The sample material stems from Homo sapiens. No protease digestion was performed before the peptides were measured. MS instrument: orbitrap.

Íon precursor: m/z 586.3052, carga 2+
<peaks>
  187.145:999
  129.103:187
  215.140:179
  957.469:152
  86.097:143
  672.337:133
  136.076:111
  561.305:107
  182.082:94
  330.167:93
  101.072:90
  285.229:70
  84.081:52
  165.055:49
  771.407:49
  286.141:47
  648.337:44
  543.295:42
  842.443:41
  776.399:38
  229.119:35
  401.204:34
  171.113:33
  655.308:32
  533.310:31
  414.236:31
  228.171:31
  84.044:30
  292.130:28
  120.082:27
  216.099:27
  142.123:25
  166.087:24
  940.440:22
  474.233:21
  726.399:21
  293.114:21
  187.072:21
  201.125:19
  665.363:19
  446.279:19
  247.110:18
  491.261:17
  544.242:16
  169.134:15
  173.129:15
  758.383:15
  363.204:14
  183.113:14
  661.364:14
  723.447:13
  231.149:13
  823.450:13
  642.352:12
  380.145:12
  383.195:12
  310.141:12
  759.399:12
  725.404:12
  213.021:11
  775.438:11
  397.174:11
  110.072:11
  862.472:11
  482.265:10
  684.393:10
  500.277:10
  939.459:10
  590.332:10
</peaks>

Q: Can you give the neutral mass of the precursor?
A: Subtract 1.00728 from the m/z and multiply the result by 2: 1170.596 Da.

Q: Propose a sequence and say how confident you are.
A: TLDAVKFSQY
Confidence: 99%

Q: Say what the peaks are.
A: 182.08 (y1), 310.14 (y2), 397.17 (y3), 544.24 (y4), 672.34 (y5), 771.41 (y6), 842.44 (y7), 957.47 (y8), 215.14 (b2), 330.17 (b3), 401.20 (b4), 500.28 (b5), 775.44 (b7), 862.47 (b8), 292.13 (y2-H2O), 293.11 (y2-NH3), 380.15 (y3-NH3), 655.31 (y5-NH3), 939.46 (y8-H2O), 940.44 (y8-NH3), 383.20 (b4-H2O), 482.27 (b5-H2O), 187.15 (a2), 171.11 (int(AV)), 187.07 (int(DA)), 201.13 (int(LD-CO)), 216.10 (int(SQ)), 228.17 (int(VK)), 229.12 (int(LD)), 286.14 (int(DAV)), 363.20 (int(KFS)), 414.24 (int(DAVK)), 446.28 (int(AVKF)), 491.26 (int(KFSQ)), 84.04 (imm(Q-NH3)), 84.08 (imm(K-NH3)), 86.10 (imm(L/I)), 101.07 (imm(Q)), 120.08 (imm(F)), 136.08 (imm(Y))

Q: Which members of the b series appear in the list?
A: b2, b3, b4, b5, b7 and b8.

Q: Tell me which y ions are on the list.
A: y1, y2, y3, y4, y5, y6, y7 and y8.

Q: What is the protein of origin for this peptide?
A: ATP-dependent RNA helicase DHX8 (DHX8, Q14562), residues 719 to 728.